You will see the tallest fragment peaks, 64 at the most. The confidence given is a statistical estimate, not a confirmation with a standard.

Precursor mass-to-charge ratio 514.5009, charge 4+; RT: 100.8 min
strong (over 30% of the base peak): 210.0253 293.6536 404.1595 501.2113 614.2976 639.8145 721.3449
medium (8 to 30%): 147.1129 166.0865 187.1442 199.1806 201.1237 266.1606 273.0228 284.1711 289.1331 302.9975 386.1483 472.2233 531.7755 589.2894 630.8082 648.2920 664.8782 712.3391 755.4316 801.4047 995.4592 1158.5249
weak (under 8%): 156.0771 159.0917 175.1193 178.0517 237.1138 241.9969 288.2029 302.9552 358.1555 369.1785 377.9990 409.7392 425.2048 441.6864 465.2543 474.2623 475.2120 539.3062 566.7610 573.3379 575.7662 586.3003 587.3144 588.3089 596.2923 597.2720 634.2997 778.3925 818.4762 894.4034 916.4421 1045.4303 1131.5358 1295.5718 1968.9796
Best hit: C(cam)KDPLYTDDEHRQIHK, 0.99
PTMs: carbamidomethylation on C1; Molecular formula: C87H135N27O29S; Theoretical neutral mass: 2053.9640 Da; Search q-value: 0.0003; Protein's organism: Drosophila melanogaster; Precursor neutral mass: 2053.974 Da
Marked peaks:
639.81  y10^2
404.16  b3
614.30  b5
721.34  y11^2
501.21  b4
386.15  b3-18
284.17  y2
712.34  y11-18^2
147.11  y1
589.29  y9^2
630.81  y10-18^2
266.16  y2-18
531.78  y8^2
289.13  b2
409.74  y6^2
586.30  a5
818.48  y6
474.26  y7^2
465.25  y7-18^2
597.27  b5-17
596.29  b5-18

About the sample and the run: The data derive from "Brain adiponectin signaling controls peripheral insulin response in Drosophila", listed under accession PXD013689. Sample: Drosophila melanogaster. Sample details: material: whole larvae lysate; extract: anti-Myc immunoprecipitation. Peptides were generated by digestion with trypsin. Spectrometer: Q Exactive.